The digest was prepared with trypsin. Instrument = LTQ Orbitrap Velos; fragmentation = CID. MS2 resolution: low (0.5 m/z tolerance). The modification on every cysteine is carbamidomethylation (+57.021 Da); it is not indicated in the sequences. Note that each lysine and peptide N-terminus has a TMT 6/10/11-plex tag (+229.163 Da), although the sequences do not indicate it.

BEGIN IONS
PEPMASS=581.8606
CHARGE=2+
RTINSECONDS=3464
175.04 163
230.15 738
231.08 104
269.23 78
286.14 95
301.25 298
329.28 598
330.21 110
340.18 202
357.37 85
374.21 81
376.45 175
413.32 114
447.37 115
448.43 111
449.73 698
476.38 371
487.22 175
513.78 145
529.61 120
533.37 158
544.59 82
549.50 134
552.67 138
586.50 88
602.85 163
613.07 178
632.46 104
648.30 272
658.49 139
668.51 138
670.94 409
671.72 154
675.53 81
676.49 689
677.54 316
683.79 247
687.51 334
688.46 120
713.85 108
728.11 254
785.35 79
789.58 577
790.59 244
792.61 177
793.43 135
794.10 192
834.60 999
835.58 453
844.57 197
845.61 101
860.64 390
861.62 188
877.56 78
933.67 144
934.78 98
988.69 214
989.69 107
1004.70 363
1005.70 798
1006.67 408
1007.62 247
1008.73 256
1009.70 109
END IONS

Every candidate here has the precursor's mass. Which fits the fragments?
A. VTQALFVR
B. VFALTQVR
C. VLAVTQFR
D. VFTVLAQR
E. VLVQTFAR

Answer: D
Matching the b and y ions to the spectrum gives 4 for A, 6 for B, 6 for C, 12 for D and 4 for E.

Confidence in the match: secure
Peak labels:
175.04 y1
374.21 y3
487.22 y4
586.50 y5
687.51 y6
834.60 y7
329.28 b1
476.38 b2
676.49 b4
789.58 b5
860.64 b6
988.69 b7
658.49 b4-H2O
301.25 a1
549.50 a3
677.54 b4+i
688.46 y6+i
790.59 b5+i
835.58 y7+i
861.62 b6+i
989.69 b7+i